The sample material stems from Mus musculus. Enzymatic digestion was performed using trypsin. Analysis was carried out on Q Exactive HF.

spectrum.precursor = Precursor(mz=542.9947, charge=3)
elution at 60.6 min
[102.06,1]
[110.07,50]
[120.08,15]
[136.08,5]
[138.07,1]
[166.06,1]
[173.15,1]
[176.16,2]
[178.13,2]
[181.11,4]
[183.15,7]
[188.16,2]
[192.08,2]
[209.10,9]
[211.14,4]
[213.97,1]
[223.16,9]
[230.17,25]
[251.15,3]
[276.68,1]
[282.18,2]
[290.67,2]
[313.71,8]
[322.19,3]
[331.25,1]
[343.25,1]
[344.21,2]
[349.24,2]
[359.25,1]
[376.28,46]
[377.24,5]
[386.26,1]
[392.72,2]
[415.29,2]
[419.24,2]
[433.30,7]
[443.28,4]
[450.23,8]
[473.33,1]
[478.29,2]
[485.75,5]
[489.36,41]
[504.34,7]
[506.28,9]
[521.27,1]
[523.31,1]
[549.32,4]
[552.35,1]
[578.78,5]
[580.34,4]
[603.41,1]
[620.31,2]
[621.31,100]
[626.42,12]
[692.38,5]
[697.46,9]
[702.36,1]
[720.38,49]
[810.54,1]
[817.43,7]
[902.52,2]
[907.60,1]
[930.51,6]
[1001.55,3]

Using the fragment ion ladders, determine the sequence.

Precursor record: m/z 542.9947 | charge 3+ | neutral mass 1625.962 Da.

y ladder, read from the C-terminal end, beginning with water plus a proton (19.018):
y1 376.28: +357.26 = K(+229.16)
y2 489.36: +113.08 = L/I
y3 626.42: +137.06 = H
y4 697.46: +71.04 = A
y5 810.54: +113.08 = L/I
y6 907.60: +97.06 = P
End of the y ladder to MH+: 719.37 = an unresolved gap

Series: b; read from: N-terminus; start: a proton (1.007):
b1 377.24: +376.23 = F with the terminal +229.16
b2 506.28: +129.04 = E
b3 621.31: +115.03 = D
b4 720.38: +99.07 = V
b5 817.43: +97.05 = P
b6 930.51: +113.08 = L/I
b7 1001.55: +71.04 = A
Remainder from the last b ion to MH+ minus water: 607.41 = an unresolved gap

Peptide matched to the spectrum: (+229.16)-FEDVPIAHIK(+229.16), computed mass 1625.955 Da. The mass differences alone cannot distinguish L from I.

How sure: high
Identified fragments:
  102.06 Imm-E
  110.07 Imm-H
  120.08 Imm-F
  181.11 int. AH-CO
  183.15 int. PI-CO
  209.10 int. AH
  211.14 int. PI
  223.16 int. HI-CO
  230.17 tag ion
  251.15 int. HI
  282.18 int. PIA
  313.71 y3(2+)
  322.19 int. IAH
  349.24 a1
  359.25 y1-NH3
  376.28 y1
  377.24 b1
  419.24 int. PIAH
  478.29 a2
  489.36 y2
  506.28 b2
  552.35 y8-H2O(2+)
  621.31 b3
  626.42 y3
  692.38 a4
  697.46 y4
  702.36 b4-H2O
  720.38 b4
  810.54 y5
  817.43 b5
  902.52 a6
  907.60 y6
  930.51 b6
  1001.55 b7